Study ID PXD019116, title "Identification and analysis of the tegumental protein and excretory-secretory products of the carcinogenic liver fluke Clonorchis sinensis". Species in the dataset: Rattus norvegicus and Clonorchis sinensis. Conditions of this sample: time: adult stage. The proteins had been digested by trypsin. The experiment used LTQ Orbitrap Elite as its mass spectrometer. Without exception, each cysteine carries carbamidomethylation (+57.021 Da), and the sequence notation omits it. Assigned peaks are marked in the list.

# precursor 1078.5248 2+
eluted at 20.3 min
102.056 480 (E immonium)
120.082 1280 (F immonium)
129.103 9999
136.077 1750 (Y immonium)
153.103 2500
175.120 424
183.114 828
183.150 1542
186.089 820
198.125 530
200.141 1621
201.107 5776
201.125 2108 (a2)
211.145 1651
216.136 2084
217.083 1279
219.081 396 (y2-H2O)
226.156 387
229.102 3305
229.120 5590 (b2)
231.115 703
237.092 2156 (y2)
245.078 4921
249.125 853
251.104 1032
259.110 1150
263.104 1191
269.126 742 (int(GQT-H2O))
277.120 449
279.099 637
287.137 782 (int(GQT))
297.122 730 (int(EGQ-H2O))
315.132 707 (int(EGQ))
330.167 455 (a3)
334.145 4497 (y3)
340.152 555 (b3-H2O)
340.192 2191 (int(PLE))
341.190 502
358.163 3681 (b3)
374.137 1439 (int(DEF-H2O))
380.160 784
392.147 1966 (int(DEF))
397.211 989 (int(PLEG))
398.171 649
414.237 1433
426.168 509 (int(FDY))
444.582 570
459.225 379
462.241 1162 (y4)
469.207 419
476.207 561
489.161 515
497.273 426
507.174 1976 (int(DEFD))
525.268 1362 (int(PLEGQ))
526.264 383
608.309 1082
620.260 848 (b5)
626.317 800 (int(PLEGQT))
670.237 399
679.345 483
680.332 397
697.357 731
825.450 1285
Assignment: IDEFDYSKPLEGQTAKPMS - 0.40